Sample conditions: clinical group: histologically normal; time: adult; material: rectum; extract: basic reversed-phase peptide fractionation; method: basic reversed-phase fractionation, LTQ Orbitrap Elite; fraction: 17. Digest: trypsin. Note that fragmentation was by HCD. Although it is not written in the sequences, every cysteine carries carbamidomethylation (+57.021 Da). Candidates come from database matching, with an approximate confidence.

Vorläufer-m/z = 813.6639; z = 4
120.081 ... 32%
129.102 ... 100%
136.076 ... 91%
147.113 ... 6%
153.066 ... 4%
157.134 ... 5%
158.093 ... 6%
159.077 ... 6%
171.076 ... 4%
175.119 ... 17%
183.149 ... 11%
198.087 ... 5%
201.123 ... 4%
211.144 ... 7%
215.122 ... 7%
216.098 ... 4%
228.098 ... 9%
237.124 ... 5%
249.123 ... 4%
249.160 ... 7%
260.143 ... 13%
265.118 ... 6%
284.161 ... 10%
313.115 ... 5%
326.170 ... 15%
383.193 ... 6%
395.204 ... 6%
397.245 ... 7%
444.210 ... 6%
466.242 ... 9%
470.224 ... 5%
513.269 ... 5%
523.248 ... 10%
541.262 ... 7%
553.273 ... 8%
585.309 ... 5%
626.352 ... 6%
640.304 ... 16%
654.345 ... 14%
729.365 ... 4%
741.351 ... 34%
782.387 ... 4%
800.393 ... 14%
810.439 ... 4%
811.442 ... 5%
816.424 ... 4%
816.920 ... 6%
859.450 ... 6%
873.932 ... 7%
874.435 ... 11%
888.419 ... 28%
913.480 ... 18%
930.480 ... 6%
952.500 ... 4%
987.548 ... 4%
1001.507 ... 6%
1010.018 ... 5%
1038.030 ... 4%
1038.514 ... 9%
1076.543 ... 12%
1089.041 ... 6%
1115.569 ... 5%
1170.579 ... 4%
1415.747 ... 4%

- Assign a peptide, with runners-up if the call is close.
  MKPLDGSALYTGSALDFVRNNLFTSSAGYR - 99%

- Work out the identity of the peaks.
  120.081 (imm. F), 136.076 (imm. Y), 158.093 (y1-NH3), 159.077 (int(SA)), 175.119 (y1), 183.149 (int(PL-CO)), 198.087 (int(GSA-H2O)), 211.144 (int(PL)), 216.098 (int(GSA)), 237.124 (int(YT-CO)), 249.123 (int(FT)), 260.143 (b2), 265.118 (int(YT)), 326.170 (int(PLD)), 383.193 (int(PLDG)), 395.204 (y3), 466.242 (y4), 470.224 (int(PLDGS)), 541.262 (int(PLDGSA)), 553.273 (y5), 585.309 (b5), 640.304 (y6), 729.365 (b7), 741.351 (y7), 782.387 (b8-H2O), 800.393 (b8), 816.424 (y14++), 816.920 (y14++ M+1), 873.932 (y15++), 874.435 (y15++ M+1), 888.419 (y8), 913.480 (b9), 930.480 (y16++), 1001.507 (y9), 1038.030 (y19++), 1076.543 (b10)

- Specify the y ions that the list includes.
  y1, y3, y4, y5, y6, y7, y8, y9, y14, y15, y16 and y19.

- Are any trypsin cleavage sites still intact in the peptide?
  Yes; the enzyme missed 1, after R19.

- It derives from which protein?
  Collagen alpha-3(VI) chain (COL6A3, P12111), residues 515 to 544.